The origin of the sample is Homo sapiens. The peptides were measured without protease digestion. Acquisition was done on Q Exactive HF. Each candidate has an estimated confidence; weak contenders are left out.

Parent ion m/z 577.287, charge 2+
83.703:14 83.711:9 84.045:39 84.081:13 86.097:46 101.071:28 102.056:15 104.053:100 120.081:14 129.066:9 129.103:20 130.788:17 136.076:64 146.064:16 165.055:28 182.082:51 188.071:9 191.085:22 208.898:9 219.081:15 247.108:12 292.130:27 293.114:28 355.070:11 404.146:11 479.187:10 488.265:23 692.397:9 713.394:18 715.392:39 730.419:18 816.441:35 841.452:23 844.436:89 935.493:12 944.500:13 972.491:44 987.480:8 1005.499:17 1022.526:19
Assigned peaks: [(182.082, "y1 +Y"), (935.493, "y7"), (1022.526, "y8 +S"), (219.081, "b2 +MS"), (488.265, "b4 +LR"), (715.392, "b6 +LN"), (844.436, "b7 +E"), (972.491, "b8 +Q"), (292.130, "y2-H2O"), (293.114, "y2-NH3"), (1005.499, "y8-NH3"), (191.085, "a2"), (816.441, "a7"), (944.500, "a8"), (84.045, "imm. E-H2O"), (86.097, "imm. L/I"), (101.071, "imm. Q"), (102.056, "imm. E"), (104.053, "imm. M"), (136.076, "imm. Y")]
Shortlist:
- MSLRLNEQY | 0.99
Modified residues: none
Elemental formula: C49H80N14O16S
Calculated monoisotopic mass: 1152.5597 Da
Share of listed intensity explained: 72%
Protein match: Caprin-1 (CAPRIN1, Q14444)
Location: 199-207
Order not fixed by the main ion series: L3-R4, L5-N6